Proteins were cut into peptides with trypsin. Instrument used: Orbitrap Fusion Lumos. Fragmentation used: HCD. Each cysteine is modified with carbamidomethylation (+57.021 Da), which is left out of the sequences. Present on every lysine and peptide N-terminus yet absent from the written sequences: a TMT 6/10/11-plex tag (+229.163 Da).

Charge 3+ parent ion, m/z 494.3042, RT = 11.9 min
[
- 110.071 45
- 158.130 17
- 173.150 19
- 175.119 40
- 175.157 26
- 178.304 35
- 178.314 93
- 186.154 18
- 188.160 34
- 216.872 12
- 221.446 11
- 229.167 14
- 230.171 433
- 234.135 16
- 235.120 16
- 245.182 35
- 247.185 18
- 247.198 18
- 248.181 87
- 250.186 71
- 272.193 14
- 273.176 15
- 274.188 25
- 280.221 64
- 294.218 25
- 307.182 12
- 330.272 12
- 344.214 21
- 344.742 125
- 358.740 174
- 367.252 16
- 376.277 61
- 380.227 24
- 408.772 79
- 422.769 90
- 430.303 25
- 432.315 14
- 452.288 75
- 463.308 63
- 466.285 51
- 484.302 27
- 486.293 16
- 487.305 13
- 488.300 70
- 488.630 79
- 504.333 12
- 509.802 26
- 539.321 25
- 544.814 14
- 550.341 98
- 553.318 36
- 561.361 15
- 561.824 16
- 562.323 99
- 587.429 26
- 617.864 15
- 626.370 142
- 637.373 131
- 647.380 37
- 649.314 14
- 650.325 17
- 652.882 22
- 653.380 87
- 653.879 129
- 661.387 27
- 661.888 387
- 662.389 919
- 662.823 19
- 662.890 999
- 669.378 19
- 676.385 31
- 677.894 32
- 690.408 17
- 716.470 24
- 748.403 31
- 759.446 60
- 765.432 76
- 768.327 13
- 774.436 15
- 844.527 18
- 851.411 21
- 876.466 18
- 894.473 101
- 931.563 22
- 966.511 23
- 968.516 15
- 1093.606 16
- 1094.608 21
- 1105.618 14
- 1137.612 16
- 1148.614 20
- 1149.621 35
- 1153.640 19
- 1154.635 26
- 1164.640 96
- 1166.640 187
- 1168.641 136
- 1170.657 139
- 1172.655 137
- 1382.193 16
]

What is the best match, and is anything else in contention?
KEQSSSK
Probability correct: 99%
Also possible: none found

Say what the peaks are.
230.171 (intact tag), 294.218 (b(1)(2+)), 358.740 (b(2)(2+)), 376.277 (y(1)), 422.769 (b(3)(2+)), 463.308 (y(2)), 466.285 (b(4)(2+)), 488.300 (p-18(3+)), 488.630 (p-17(3+)), 509.802 (b(5)(2+)), 550.341 (y(3)), 553.318 (b(6)(2+)), 587.429 (b(1)), 637.373 (y(4)), 716.470 (b(2)), 748.403 (y(5)-17), 765.432 (y(5)), 844.527 (b(3)), 876.466 (y(6)-18), 894.473 (y(6)), 931.563 (b(4)), 1105.618 (b(6))

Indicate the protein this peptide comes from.
TOM1-like protein 1 (TOL1, Q9LFL3), residues 394 to 400 (shared; other genes: 1).

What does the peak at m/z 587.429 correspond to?
Peak at m/z 587.429, assigned b(1): the first residue (K), charge 1+.

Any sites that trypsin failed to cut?
1: after K1.

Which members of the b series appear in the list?
b1, b2, b3, b4, b5 and b6.